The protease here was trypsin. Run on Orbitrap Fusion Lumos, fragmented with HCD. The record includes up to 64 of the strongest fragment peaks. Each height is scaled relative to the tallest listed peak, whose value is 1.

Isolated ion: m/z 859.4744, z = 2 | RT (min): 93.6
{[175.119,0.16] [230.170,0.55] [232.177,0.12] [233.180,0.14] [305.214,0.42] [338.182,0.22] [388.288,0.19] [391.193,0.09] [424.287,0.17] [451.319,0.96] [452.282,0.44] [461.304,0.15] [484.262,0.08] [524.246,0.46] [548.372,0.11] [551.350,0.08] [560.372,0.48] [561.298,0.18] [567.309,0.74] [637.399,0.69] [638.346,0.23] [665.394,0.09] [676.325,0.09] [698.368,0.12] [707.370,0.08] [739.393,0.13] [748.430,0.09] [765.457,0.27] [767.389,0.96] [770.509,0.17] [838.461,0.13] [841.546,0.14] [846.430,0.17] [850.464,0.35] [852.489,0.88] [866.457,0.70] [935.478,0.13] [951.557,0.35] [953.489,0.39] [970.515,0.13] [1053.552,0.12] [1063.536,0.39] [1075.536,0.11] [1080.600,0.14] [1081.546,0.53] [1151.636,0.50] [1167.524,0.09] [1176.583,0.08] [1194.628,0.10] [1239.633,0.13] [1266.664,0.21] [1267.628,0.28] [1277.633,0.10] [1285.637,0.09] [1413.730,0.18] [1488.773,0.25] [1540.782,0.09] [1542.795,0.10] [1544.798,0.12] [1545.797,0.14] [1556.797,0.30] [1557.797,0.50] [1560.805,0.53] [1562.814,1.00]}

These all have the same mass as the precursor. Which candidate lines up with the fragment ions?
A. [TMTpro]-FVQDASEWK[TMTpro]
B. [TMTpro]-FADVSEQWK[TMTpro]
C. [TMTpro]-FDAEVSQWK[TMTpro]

Chosen: C ([TMTpro]-FDAEVSQWK[TMTpro]). The matched b and y ions number 7 for A, 10 for B and 16 for C.

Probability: 99%
Annotated peaks:
y1: 451.319
y2: 637.399
y3: 765.457
y4: 852.489
y5: 951.557
y6: 1080.600
y7: 1151.636
y8: 1266.664
b1: 452.282
b2: 567.309
b3: 638.346
b4: 767.389
b5: 866.457
b6: 953.489
b7: 1081.546
b8: 1267.628
y3-NH3: 748.430
b6-H2O: 935.478
b7-H2O: 1063.536
a1: 424.287
a4: 739.393
a5: 838.461
a7: 1053.552
a8: 1239.633
precursor-H2O 2+: 850.464
cleaved tag: 305.214